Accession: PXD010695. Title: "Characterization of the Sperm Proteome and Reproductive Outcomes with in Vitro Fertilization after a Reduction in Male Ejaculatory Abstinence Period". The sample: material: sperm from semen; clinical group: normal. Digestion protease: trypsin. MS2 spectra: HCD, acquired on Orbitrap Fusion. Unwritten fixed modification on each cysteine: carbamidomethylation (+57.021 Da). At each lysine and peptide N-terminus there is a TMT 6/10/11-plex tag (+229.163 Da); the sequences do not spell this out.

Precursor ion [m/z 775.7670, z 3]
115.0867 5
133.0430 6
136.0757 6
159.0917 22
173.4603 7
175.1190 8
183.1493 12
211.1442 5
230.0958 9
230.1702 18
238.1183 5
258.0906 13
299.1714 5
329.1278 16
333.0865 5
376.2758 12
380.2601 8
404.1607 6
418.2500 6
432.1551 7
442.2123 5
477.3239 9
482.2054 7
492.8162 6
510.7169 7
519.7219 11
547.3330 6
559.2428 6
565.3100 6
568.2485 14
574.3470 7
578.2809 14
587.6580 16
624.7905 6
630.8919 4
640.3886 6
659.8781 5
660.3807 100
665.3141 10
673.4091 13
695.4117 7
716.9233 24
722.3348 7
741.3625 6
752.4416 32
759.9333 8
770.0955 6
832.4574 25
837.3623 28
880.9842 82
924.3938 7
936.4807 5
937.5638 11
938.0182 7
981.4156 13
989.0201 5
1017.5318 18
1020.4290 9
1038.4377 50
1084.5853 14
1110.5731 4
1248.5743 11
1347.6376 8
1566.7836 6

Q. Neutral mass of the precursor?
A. 2324.279 Da; that is (m/z − 1.00728) times 3.

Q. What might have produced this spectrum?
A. TAKPQYLEELENYLR 99%

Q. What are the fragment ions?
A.
175.1190: y1
565.3100: y4
936.4807: y7
1566.7836: y12
380.2601: b3^2
492.8162: b5^2
574.3470: b6^2
630.8919: b7^2
695.4117: b8^2
759.9333: b9^2
938.0182: b12^2
770.0955: p-17^3
136.0757: immonium Y
230.1702: intact tag

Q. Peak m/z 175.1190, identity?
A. That's y1 at m/z 175.1190, in other words the last residue (R), charge 1+.